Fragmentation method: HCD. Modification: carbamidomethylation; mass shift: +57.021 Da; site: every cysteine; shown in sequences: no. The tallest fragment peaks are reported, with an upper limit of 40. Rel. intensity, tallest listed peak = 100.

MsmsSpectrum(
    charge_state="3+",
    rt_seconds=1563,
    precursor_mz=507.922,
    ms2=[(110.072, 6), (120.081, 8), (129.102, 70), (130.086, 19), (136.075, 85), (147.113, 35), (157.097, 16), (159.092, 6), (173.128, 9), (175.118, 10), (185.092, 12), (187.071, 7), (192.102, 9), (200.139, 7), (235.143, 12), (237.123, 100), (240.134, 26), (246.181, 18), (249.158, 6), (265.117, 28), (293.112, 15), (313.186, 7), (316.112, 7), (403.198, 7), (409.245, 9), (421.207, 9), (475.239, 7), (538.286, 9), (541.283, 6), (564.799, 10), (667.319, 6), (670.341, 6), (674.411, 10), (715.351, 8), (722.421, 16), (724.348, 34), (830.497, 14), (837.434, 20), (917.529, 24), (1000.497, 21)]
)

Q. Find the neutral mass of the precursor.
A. The value is 1520.744 Da, the product of (m/z − 1.00728) and 3.

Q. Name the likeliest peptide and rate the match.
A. TYEKYLGEEYVK
Match confidence: secure, 99%
Could also be: none close

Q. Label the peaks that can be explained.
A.
a2	237.123
Imm-Y	136.075
y1-H2O	129.102
y1	147.113
y6	724.348
b2	265.117
y8	1000.497
y7	837.434
y1-NH3	130.086
y2	246.181
internal YE	293.112
y9^2+	564.799
y3	409.245
y4	538.286
internal YEK	421.207
internal YEK-H2O	403.198
internal GE	187.071
internal GEE	316.112

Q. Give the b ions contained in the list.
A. b2.

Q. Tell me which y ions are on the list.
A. y1, y2, y3, y4, y6, y7, y8 and y9.

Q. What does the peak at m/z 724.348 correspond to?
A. The peak at m/z 724.348 comes from y6, that is, the last 6 residues (GEEYVK), charge 1+.